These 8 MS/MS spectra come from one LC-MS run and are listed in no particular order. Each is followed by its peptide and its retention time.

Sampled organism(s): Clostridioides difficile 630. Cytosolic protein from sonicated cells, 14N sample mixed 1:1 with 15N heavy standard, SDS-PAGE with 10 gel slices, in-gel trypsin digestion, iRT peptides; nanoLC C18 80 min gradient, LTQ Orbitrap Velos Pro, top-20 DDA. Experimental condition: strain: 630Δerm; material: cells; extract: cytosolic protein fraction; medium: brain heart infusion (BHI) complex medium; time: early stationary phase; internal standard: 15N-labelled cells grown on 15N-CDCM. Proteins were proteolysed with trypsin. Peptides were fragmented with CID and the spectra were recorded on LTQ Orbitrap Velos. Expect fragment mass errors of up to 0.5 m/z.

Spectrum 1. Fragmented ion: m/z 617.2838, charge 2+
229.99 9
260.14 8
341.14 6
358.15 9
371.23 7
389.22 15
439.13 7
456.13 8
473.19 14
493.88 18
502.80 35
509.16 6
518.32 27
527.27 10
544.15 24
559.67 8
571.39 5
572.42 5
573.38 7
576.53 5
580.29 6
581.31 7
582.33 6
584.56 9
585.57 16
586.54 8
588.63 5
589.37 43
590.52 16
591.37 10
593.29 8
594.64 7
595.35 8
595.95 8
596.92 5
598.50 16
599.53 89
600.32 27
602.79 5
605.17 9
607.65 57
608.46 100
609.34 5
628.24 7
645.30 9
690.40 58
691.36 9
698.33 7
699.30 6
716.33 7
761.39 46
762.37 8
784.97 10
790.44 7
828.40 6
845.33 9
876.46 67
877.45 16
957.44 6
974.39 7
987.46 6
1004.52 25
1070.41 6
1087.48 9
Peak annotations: 260.14 = y2; 389.22 = y3; 518.32 = y4; 589.37 = y5; 690.40 = y6; 761.39 = y7; 876.46 = y8; 1004.52 = y9; 502.80 = y9^2; 229.99 = b2; 358.15 = b3; 473.19 = b4; 544.15 = b5; 645.30 = b6; 716.33 = b7; 845.33 = b8; 974.39 = b9; 1087.48 = b10; 371.23 = y3-18; 571.39 = y5-18; 987.46 = y9-17; 493.88 = y9-18^2; 341.14 = b3-17; 456.13 = b4-17; 527.27 = b5-17; 628.24 = b6-17; 698.33 = b7-18; 828.40 = b8-17; 957.44 = b9-17; 1070.41 = b10-17; 608.46 = precursor-18^2; 590.52 = y5 13C; 691.36 = y6 13C; 762.37 = y7 13C; 877.45 = y8 13C
Peptide: DNQDATAEELK [confident]
tR = 26.9 min

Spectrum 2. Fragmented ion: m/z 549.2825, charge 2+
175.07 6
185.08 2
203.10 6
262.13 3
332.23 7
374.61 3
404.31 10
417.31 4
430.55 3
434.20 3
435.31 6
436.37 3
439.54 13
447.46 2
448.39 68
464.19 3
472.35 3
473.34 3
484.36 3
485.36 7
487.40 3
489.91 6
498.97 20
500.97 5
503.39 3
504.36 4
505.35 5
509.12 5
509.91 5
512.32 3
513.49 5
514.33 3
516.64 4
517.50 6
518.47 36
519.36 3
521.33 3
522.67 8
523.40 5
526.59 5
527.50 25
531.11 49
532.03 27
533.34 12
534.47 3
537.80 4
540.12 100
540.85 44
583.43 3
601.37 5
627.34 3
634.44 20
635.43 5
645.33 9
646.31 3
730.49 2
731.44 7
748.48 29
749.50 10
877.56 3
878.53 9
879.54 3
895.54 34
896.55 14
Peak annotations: 404.31 = y3; 533.34 = y4; 634.44 = y5; 748.48 = y6; 895.54 = y7; 448.39 = y7^2; 498.97 = y8^2; 203.10 = b2; 464.19 = b4; 730.49 = y6-18; 731.44 = y6-17; 877.56 = y7-18; 878.53 = y7-17; 185.08 = b2-18; 332.23 = b3-18; 540.12 = precursor-18^2; 534.47 = y4 13C; 635.43 = y5 13C; 749.50 = y6 13C; 879.54 = y7-17 13C; 896.55 = y7 13C
Peptide: TTFNTETKR [confident]
tR = 15.7 min

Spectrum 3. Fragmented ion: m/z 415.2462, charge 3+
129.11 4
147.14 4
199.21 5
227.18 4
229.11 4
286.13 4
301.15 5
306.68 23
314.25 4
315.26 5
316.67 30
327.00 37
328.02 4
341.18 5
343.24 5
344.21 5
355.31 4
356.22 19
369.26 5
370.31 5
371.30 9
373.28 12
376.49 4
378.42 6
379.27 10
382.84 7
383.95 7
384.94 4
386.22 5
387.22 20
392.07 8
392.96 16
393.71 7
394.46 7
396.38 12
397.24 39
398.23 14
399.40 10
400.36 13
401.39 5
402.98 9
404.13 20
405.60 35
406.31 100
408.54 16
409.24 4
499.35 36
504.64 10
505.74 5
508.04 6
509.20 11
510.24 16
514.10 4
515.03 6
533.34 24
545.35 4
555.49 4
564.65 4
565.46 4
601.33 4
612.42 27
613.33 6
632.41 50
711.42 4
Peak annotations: 147.14 = y1; 533.34 = y5; 632.41 = y6; 316.67 = y6^2; 373.28 = y7^2; 400.36 = b4; 499.35 = b5; 612.42 = b6; 306.68 = b6^2; 711.42 = b7; 356.22 = b7^2; 129.11 = y1-18; 387.22 = y4-17; 401.39 = b4 13C; 613.33 = b6 13C
Peptide: KAAEVIVEGLSK [confident]
tR = 42.7 min

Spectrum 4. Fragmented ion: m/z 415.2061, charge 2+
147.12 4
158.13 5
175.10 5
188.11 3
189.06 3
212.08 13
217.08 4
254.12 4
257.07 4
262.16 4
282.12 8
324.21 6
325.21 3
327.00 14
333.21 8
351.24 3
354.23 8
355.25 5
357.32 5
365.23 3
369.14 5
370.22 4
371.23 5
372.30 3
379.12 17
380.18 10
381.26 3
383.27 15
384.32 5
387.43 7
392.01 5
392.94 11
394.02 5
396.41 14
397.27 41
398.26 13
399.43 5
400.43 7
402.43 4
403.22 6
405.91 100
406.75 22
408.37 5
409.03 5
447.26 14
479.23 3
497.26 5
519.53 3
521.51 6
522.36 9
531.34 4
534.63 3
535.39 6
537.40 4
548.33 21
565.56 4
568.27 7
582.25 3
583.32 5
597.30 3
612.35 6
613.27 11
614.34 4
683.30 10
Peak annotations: 147.12 = y1; 262.16 = y2; 333.21 = y3; 447.26 = y4; 548.33 = y5; 282.12 = b3; 383.27 = b4; 497.26 = b5; 568.27 = b6; 683.30 = b7; 365.23 = b4-18; 479.23 = b5-18; 254.12 = a3; 405.91 = precursor-18^2; 384.32 = b4 13C
Peptide: [-17.0265]-QAVTNADK [confident]
tR = 18.0 min

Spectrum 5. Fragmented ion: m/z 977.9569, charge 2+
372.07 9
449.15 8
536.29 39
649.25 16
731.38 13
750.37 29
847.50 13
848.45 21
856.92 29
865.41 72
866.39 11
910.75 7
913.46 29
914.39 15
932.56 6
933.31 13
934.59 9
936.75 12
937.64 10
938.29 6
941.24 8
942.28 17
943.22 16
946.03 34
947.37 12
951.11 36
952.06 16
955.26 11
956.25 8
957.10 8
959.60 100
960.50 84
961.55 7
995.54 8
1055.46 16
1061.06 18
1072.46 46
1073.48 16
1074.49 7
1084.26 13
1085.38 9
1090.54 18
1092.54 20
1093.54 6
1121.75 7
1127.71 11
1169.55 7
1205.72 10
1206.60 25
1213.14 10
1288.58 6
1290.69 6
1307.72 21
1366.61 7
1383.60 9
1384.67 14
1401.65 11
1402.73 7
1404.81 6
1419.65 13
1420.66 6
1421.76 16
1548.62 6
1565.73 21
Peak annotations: 449.15 = y4; 536.29 = y5; 649.25 = y6; 750.37 = y7; 865.41 = y8; 1092.54 = y10; 1206.60 = y11; 1307.72 = y12; 1421.76 = y13; 1565.73 = y15; 856.92 = y16^2; 913.46 = y17^2; 1090.54 = b10; 1419.65 = b13; 847.50 = y8-18; 1290.69 = y12-17; 1548.62 = y15-17; 372.07 = b3-18; 731.38 = b7-18; 1072.46 = b10-18; 1288.58 = b12-18; 1401.65 = b13-18; 866.39 = y8 13C; 1093.54 = y10 13C; 1420.66 = b13 13C
Peptide: ELM[+15.9949]GSNTNNIDTLSNTSK [confident]
tR = 36.9 min

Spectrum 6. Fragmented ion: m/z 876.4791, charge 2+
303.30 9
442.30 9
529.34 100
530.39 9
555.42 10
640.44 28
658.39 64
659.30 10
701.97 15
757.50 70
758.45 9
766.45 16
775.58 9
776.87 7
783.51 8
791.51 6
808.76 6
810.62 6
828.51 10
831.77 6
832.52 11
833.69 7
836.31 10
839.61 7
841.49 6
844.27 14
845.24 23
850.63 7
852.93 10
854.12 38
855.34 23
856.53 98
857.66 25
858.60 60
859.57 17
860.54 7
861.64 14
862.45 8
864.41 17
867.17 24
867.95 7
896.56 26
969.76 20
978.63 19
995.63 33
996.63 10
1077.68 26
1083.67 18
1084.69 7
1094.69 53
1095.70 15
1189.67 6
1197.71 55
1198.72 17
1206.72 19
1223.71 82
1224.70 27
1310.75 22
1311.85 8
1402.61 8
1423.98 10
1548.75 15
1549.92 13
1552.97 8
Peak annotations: 303.30 = y3; 529.34 = y5; 658.39 = y6; 757.50 = y7; 856.53 = y8; 969.76 = y9; 1083.67 = y10; 1197.71 = y11; 1310.75 = y12; 1423.98 = y13; 1552.97 = y14; 776.87 = y14^2; 442.30 = b4; 555.42 = b5; 783.51 = b7; 896.56 = b8; 995.63 = b9; 1094.69 = b10; 1223.71 = b11; 1548.75 = b14; 640.44 = y6-18; 839.61 = y8-17; 766.45 = b7-17; 978.63 = b9-17; 1077.68 = b10-17; 1206.72 = b11-17; 530.39 = y5 13C; 659.30 = y6 13C; 758.45 = y7 13C; 857.66 = y8 13C; 996.63 = b9 13C; 1084.69 = y10 13C; 1095.70 = b10 13C; 1198.72 = y11 13C; 1224.70 = b11 13C; 1311.85 = y12 13C; 1549.92 = b14 13C
Peptide: AQELINNIVVEPEVGK [confident]
tR = 57.6 min

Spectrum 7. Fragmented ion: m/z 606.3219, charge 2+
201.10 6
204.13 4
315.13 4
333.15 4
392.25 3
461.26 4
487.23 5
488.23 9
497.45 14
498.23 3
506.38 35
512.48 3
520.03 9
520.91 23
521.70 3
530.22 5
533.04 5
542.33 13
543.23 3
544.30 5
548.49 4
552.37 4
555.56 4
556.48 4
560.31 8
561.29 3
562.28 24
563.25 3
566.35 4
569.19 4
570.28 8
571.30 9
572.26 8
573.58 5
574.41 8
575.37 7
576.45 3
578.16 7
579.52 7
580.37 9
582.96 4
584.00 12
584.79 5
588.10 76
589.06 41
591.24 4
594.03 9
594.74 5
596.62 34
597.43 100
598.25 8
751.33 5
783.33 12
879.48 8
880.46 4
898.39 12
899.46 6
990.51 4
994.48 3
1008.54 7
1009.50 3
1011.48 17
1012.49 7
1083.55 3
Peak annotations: 204.13 = y2; 333.15 = y3; 461.26 = y4; 783.33 = y7; 392.25 = y7^2; 898.39 = y8; 1011.48 = y9; 506.38 = y9^2; 201.10 = b2; 543.23 = b5; 751.33 = b7; 879.48 = b8; 1008.54 = b9; 315.13 = y3-18; 580.37 = y5-18; 994.48 = y9-17; 497.45 = y9-18^2; 990.51 = b9-18; 597.43 = precursor-18^2; 899.46 = y8 13C; 1009.50 = b9 13C; 1012.49 = y9 13C
Peptide: TVIDNAHKEGK [confident]
tR = 15.0 min

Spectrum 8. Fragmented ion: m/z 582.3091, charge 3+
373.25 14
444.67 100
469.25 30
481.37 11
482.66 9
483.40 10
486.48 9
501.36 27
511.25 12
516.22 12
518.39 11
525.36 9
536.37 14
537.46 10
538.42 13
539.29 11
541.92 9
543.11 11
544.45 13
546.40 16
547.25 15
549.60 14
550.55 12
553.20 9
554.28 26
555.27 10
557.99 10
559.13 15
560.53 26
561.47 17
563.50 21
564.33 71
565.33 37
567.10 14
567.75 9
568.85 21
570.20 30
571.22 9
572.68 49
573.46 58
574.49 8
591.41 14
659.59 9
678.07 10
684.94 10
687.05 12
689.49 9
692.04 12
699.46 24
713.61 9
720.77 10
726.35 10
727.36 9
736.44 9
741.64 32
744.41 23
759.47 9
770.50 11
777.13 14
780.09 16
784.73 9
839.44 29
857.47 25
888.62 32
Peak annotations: 591.41 = y5; 888.62 = y8; 444.67 = y8^2; 501.36 = y9^2; 557.99 = y10^2; 780.09 = y14^2; 516.22 = b5; 744.41 = b7; 857.47 = b8; 687.05 = b13^2; 736.44 = b14^2; 573.46 = y5-18; 726.35 = b7-18; 373.25 = y3 or a4; 574.49 = y5-18 13C
Peptide: GETLDDILPEAFAVVR [confident]
tR = 76.9 min